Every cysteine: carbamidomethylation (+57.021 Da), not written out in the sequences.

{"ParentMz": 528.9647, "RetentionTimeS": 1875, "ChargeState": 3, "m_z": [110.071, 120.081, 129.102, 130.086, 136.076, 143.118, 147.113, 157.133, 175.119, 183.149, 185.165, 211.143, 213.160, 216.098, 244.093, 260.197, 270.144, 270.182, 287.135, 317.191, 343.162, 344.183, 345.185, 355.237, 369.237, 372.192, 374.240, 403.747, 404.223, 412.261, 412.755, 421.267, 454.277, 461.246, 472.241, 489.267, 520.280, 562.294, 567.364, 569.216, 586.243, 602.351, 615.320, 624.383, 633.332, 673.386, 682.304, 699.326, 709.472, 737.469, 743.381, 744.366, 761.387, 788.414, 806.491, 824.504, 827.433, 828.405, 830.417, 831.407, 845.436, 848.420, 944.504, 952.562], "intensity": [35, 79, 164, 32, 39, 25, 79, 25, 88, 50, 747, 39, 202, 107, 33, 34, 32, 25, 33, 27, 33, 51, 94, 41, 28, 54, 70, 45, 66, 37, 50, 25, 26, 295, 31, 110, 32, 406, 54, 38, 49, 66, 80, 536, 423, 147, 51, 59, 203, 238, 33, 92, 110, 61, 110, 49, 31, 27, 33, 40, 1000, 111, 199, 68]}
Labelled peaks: 175.119 y1 +R; 317.191 y3 +AA; 404.223 y4 +S; 461.246 y5 +G; 562.294 y6 +T; 633.332 y7 +A; 761.387 y8 +Q; 848.420 y9 +S; 454.277 b4; 567.364 b5 +L; 624.383 b6 +G; 737.469 b7 +I; 369.237 b7(2+); 824.504 b8 +S; 412.755 b8(2+); 952.562 b9 +Q; 615.320 y7-H2O; 743.381 y8-H2O; 744.366 y8-NH3; 372.192 y8-H2O(2+); 830.417 y9-H2O; 831.407 y9-NH3; 806.491 b8-H2O; 403.747 b8-H2O(2+); 709.472 a7; 216.098 internal SQ; 287.135 internal SQA
Proposed peptide: PRLSLGISQATGSAAR
Confidence in the match: 0.99
Formula: C66H117N23O22
Theoretical neutral mass: 1583.8744 Da
Explained intensity: 47%

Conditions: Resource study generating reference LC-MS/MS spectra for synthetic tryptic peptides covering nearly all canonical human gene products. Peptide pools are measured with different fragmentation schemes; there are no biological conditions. Conditions of this sample: run type: standard. Fragmentation method: HCD. The peptides are synthetic standards.